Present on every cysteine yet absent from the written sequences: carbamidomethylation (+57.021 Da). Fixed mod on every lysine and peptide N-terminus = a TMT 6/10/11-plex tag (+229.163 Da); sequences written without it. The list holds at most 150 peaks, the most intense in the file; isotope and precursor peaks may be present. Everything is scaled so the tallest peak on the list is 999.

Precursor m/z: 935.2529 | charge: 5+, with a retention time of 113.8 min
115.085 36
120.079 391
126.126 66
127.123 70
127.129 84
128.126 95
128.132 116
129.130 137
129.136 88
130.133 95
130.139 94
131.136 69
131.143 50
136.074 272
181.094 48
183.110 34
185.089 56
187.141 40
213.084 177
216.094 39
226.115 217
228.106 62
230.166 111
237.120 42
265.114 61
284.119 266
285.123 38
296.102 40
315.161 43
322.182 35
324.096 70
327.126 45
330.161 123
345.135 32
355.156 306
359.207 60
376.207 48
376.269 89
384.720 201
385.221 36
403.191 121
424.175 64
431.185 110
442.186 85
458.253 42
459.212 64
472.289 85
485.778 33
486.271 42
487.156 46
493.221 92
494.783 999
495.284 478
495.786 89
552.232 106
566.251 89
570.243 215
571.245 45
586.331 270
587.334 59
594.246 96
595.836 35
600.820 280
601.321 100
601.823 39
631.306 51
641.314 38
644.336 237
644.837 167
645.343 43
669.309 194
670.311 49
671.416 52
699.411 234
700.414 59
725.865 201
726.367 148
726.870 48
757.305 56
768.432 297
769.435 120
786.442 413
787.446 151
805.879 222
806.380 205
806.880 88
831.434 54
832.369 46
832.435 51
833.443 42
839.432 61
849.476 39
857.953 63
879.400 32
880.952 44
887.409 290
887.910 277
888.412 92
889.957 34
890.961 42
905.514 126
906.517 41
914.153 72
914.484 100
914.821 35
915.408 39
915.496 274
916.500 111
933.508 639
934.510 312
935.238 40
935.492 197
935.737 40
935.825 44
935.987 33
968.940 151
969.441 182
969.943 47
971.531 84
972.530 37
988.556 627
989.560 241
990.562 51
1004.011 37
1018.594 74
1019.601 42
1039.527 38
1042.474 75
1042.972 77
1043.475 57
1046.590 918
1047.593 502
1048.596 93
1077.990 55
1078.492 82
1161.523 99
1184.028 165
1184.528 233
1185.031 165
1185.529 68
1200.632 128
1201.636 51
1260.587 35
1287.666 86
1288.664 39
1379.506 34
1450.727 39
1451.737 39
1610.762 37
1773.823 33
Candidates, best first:
- EINISFIPQESQVYTLDVPDAFYYCYSPDPSNASRK 99%
Elemental formula: C206[13C]8H317N47[15N]2O66S
Theoretical neutral mass: 4671.2885 Da
Share of listed intensity explained: 87%
Cleavages seen: 18 of 35
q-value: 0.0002
Precursor neutral mass: 4671.228 Da
Ions assigned: 120.079 (immonium F), 126.126 (tag reporter), 127.123 (tag reporter), 127.129 (tag reporter), 128.126 (tag reporter), 128.132 (tag reporter), 129.130 (tag reporter), 129.136 (tag reporter), 130.133 (tag reporter), 130.139 (tag reporter), 131.136 (tag reporter), 131.143 (tag reporter), 136.074 (immonium Y), 185.089 (internal SP), 213.084 (internal PD), 216.094 (internal SQ), 226.115 (internal PQ), 230.166 (tag ion), 237.120 (internal YT-CO), 265.114 (internal YT), 284.119 (internal PDA), 285.123 (internal PDA iso1), 296.102 (internal YC-CO), 315.161 (internal NIS), 324.096 (internal YC), 327.126 (internal YY), 330.161 (internal TLD), 345.135 (internal QES), 355.156 (internal PQE), 359.207 (b1), 376.269 (y1), 431.185 (internal PDAF), 442.186 (internal PQES), 472.289 (b2), 485.778 (y7-H2O^2), 486.271 (y7-NH3^2), 487.156 (internal YYC), 493.221 (internal YTLD), 494.783 (y7^2), 495.284 (y7^2 iso1), 495.786 (y7^2 iso2), 570.243 (internal PQESQ), 571.245 (internal PQESQ iso1), 586.331 (b3), 587.334 (b3 iso1), 594.246 (internal PDAFY), 600.820 (y9^2), 601.321 (y9^2 iso1), 601.823 (y9^2 iso2), 644.336 (y10^2), 644.837 (y10^2 iso1), 645.343 (y10^2 iso2), 669.309 (internal PQESQV), 670.311 (internal PQESQV iso1), 671.416 (a4), 699.411 (b4), 700.414 (b4 iso1), 725.865 (y11^2), 726.367 (y11^2 iso1), 726.870 (y11^2 iso2), 757.305 (internal PDAFYY), 768.432 (b5-H2O), 769.435 (b5-H2O iso1), 786.442 (b5), 787.446 (b5 iso1), 805.879 (y12^2), 806.380 (y12^2 iso1), 806.880 (y12^2 iso2), 887.409 (y13^2), 887.910 (y13^2 iso1), 888.412 (y13^2 iso2), 905.514 (a6), 906.517 (a6 iso1), 915.496 (b6-H2O), 916.500 (b6-H2O iso1), 933.508 (b6), 934.510 (b6 iso1), 968.940 (y14^2), 969.441 (y14^2 iso1), 969.943 (y14^2 iso2), 971.531 (y7-NH3), 972.530 (y7-NH3 iso1), 988.556 (y7), 989.560 (y7 iso1), 990.562 (y7 iso2), 1018.594 (a7), 1019.601 (a7 iso1), 1042.474 (y15^2), 1042.972 (y15^2 iso1), 1043.475 (y15^2 iso2), 1046.590 (b7), 1047.593 (b7 iso1), 1048.596 (b7 iso2), 1077.990 (y16^2), 1078.492 (y16^2 iso1), 1184.028 (y18^2), 1184.528 (y18^2 iso1), 1185.031 (y18^2 iso2), 1185.529 (y18^2 iso3), 1200.632 (y9), 1201.636 (y9 iso1), 1287.666 (y10), 1288.664 (y10 iso1), 1450.727 (y11), 1451.737 (y11 iso1), 1610.762 (y12), 1773.823 (y13)

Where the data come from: The specimen is from Mus musculus. Conditions of this sample: run type: fraction series; material: striatum; mixed conditions: vehicle + L-dopa and sitagliptin + L-dopa; fraction: fraction 07. Proteins were cut into peptides with trypsin. The instrument was Orbitrap Exploris 240, and the fragmentation method was HCD.